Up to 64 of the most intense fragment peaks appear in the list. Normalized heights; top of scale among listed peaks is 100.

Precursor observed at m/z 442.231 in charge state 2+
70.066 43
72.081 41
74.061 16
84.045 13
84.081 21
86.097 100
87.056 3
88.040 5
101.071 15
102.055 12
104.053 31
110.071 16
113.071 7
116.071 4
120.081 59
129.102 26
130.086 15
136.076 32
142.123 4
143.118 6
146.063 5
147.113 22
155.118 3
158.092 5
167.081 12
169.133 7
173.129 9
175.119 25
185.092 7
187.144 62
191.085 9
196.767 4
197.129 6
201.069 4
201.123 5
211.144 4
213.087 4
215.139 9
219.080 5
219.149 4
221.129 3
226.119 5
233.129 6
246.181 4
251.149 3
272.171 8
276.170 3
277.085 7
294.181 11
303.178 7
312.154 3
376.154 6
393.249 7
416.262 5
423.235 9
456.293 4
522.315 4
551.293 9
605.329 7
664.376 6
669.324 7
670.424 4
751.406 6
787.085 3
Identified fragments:
72.08,immonium V
74.06,a1
84.05,immonium E-H2O
84.08,immonium K-NH3
86.10,immonium L/I
102.06,immonium E
104.05,immonium M
120.08,immonium F
129.10,y1-H2O
130.09,y1-NH3
147.11,y1
187.14,a2
197.13,b2-H2O
215.14,b2
276.17,y2-H2O
277.09,int(M(+15.99)E)
294.18,y2
376.15,int(M(+15.99)EV)
393.25,y3
605.33,y5-CH4SO
669.32,y5
Peptide: TIM(+15.99)EVFK [85%]; something else [15%]
Modified residues: oxidation on M3 | Monoisotopic mass: 882.4521 Da | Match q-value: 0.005 | Protein: Glutathione S-transferase (gsta.1, A0A8C4DC55) | Residues: 211-217

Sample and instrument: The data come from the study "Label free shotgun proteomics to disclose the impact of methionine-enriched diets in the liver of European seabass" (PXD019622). The sample comes from Dicentrarchus labrax. Recorded for this sample: material: liver; time: 85 days of feeding. Protease: trypsin. Tandem mass spectra were obtained on Q Exactive.